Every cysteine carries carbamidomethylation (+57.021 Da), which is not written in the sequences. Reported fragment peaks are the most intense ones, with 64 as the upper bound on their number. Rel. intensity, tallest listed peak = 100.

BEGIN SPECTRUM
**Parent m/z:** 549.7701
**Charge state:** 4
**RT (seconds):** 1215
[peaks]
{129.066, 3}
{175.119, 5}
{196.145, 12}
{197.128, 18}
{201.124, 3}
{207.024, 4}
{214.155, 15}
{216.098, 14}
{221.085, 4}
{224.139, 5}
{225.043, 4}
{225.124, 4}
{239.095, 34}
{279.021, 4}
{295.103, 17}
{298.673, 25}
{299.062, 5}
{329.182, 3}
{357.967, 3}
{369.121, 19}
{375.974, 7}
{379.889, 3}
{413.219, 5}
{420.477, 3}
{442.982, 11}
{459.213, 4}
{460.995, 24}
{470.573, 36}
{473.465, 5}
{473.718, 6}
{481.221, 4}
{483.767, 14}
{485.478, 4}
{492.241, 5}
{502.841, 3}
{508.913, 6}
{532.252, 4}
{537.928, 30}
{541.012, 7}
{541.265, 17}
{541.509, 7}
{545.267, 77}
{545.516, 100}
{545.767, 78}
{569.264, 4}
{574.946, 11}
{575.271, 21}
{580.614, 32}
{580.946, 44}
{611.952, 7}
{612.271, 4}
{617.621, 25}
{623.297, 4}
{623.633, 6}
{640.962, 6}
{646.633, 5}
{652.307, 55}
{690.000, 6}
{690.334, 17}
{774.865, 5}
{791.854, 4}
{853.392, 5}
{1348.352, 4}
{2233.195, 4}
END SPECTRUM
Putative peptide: QLSQQSDGDRDLQEHRQR (prob. 99%)
Mods: none
Chemical formula: C86H142N34O34
Calculated monoisotopic mass: 2195.0428 Da
Precursor mass error: +3.9 ppm
Matched intensity: 61%
Backbone bonds with an ion: 11 of 17
Protein match: Exocyst complex component 8 (EXOC8, Q8IYI6)
Position in protein: 30-47
Fragment annotation: y1 = 175.119, internal LS = 201.124, a2 = 214.155, internal SQ = 216.098, b2-H2O = 224.139, b2-NH3 = 225.124, y4++ = 298.673, b3 = 329.182, y9+++ = 413.219, y11+++ = 470.573, y7++ = 483.767, y12+++ = 508.913, y13+++ = 537.928, p-H2O++++ = 545.267, p-NH3++++ = 545.516, p-NH3++++ 13C = 545.767, y14+++ = 580.614, y14+++ 13C = 580.946, y15+++ = 623.297, y15+++ 13C = 623.633, y16+++ = 652.307, y17+++ = 690.000, b14-H2O++ = 791.854

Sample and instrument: In terms of species, the sample is from Homo sapiens. Digestion: trypsin. Precursors were fragmented using HCD.